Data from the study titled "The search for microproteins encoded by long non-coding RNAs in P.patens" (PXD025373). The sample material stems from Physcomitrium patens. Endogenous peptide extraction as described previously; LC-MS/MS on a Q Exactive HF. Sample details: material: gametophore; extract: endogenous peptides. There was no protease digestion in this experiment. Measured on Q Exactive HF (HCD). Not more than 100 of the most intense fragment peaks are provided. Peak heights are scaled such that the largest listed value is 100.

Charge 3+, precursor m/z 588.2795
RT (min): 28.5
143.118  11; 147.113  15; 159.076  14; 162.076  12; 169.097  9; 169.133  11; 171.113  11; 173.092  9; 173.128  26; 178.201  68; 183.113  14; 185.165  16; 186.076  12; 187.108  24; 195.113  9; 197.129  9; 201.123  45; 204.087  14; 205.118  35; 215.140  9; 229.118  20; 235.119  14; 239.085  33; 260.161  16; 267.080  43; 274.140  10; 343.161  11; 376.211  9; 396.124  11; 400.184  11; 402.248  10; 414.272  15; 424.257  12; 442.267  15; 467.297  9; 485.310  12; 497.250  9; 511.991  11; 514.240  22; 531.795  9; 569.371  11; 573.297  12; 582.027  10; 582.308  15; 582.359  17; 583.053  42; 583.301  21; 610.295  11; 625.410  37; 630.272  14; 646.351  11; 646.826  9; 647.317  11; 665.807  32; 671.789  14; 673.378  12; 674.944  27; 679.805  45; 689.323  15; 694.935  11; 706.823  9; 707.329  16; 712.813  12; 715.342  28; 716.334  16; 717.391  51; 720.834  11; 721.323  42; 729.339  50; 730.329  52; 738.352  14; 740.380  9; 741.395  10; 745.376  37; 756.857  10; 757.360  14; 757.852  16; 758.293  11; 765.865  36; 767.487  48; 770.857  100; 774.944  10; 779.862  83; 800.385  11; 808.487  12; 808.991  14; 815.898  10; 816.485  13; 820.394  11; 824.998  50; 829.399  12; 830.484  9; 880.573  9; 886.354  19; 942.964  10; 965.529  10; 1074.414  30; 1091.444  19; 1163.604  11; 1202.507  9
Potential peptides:
- YCEPHQGAGMKGVVTVS | 99%
Chemical formula: C75H119N21O24S2
Monoisotopic mass: 1761.8178 Da
Precursor mass error: -0.7 ppm
Share of listed intensity explained: 27%
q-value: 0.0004
Source protein: Plastocyanin, chloroplastic (PETE, Q9SXW9)
Protein positions: 152-168
Neutral mass: 1761.817 Da
Ions assigned:
| m/z | ion |
|---|---|
| 187.108 | y2-H2O |
| 205.118 | y2 |
| 239.085 | a2 |
| 267.080 | b2 |
| 396.124 | b3 |
| 630.272 | b12++ |
| 679.805 | b13++ |
| 729.339 | b14++ |
| 758.293 | b6 |
| 770.857 | b15-H2O++ |
| 779.862 | b15++ |
| 800.385 | y16++ |
| 820.394 | b16-H2O++ |
| 829.399 | b16++ |
| 886.354 | b8 |
| 1074.414 | b10 |
| 1202.507 | b11 |